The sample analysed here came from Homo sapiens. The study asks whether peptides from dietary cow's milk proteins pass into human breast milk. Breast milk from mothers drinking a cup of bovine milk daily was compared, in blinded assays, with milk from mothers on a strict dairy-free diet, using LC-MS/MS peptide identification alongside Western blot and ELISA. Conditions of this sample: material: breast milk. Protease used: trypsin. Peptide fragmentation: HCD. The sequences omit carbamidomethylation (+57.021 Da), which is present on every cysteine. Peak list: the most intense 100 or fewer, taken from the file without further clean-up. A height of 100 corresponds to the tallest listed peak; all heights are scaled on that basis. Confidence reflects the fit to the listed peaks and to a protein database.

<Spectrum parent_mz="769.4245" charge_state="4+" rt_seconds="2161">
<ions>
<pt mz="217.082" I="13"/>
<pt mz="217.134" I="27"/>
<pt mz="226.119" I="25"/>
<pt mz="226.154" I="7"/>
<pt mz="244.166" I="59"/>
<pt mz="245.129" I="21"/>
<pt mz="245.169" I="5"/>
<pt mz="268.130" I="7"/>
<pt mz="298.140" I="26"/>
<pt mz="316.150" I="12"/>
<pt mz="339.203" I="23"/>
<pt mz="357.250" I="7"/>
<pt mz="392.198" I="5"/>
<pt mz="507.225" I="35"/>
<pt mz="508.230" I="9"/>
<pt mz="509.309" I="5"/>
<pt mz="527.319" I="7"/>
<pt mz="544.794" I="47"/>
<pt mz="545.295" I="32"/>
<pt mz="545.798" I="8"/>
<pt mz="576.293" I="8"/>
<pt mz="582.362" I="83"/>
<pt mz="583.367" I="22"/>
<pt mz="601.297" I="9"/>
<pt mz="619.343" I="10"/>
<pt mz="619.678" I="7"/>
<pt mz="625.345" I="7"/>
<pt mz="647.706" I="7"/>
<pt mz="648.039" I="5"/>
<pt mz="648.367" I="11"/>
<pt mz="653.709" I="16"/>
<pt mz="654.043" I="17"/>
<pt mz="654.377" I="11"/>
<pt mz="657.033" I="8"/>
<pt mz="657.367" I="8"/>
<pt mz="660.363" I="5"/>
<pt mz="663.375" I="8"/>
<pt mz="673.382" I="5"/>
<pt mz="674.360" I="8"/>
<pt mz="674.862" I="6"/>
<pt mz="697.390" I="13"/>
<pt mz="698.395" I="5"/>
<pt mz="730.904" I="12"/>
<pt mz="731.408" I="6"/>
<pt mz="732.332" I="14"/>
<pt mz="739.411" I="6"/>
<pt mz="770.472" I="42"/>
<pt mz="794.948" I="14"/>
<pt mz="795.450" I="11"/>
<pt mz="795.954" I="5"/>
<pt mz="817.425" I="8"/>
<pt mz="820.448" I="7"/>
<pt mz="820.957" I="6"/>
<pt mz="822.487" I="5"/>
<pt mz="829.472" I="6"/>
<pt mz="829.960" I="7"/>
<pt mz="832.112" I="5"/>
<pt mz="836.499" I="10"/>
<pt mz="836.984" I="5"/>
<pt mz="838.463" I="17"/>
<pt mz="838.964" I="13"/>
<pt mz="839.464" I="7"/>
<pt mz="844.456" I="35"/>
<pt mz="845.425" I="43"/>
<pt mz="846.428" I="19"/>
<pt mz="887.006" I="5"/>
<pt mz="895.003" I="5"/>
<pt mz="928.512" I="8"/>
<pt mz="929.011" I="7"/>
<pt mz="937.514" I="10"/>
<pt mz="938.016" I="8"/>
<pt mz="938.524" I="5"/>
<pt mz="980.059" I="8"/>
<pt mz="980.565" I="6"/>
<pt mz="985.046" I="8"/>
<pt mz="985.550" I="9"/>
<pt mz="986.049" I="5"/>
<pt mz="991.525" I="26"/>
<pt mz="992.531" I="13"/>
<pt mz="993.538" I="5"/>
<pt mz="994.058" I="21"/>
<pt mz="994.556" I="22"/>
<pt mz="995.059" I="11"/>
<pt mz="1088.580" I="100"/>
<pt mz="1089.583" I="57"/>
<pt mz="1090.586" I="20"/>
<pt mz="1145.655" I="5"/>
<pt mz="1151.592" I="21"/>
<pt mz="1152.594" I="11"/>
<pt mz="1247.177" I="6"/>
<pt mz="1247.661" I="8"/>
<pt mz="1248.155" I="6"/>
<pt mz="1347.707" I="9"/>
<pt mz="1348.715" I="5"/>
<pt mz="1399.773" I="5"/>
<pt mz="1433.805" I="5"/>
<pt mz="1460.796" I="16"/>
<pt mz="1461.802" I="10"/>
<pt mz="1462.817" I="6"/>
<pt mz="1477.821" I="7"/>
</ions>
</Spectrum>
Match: DTVYTKGRVMPVLKSPTIPFFDPQIPK - 0.99
Chemical formula: C144H228N34O38S | Calculated monoisotopic mass: 3073.6675 Da | Matched intensity: 75% | Cleavages seen: 15 of 26 | Source protein: Beta-casein (CSN2, P05814) | Location: 106-132 | Organism: Homo sapiens | Measured neutral mass: 3073.669 Da | Order not fixed by the main ion series: D1-T2, Y4-M10, P11-V12, P16-T17, P23-Q24, P26-K27
Peaks accounted for:
  1088.580 y9
  582.362 y5
  244.166 y2
  1089.583 y9 13C
  544.794 y9²⁺
  507.225 int. PFFD
  844.456 y7
  545.295 y9²⁺ 13C
  217.134 int. PF-CO
  991.525 y8
  298.140 b3-H2O
  226.119 int. PQ
  339.203 int. PQI
  994.556 b18²⁺ 13C
  583.367 y5 13C
  1151.592 b10
  245.129 int. PF
  994.058 b18²⁺
  1090.586 y9 13C2
  838.463 b15²⁺
  1460.796 b13
  794.948 b14²⁺
  732.332 int. PFFDPQ
  838.964 b15²⁺ 13C
  697.390 y6
  217.082 b2
  992.531 y8 13C
  316.150 b3
  730.904 b13²⁺
  795.450 b14²⁺ 13C
  1152.594 b10 13C
  995.059 b18²⁺ 13C2
  1461.802 b13 13C
  937.514 b17²⁺
  508.230 int. PFFD 13C
  985.550 b18-H2O²⁺ 13C
  1347.707 b12
  674.360 b12²⁺
  928.512 b17-H2O²⁺
  576.293 b10²⁺
  985.046 b18-H2O²⁺
  938.016 b17²⁺ 13C
  545.798 y9²⁺ 13C2
  226.154 y2-H2O
  357.250 y3
  839.464 b15²⁺ 13C2
  829.960 b15-NH3²⁺
  625.345 b17³⁺
  929.011 b17-H2O²⁺ 13C
  731.408 b13²⁺ 13C
  1247.177 b22²⁺
  674.862 b12²⁺ 13C
  1462.817 b13 13C2
  1348.715 b12 13C
  938.524 b17²⁺ 13C2
  1399.773 y12
  795.954 b14²⁺ 13C2
  698.395 y6 13C
  245.169 y2 13C
  392.198 int. PFF
  986.049 b18-H2O²⁺ 13C2
  993.538 y8 13C2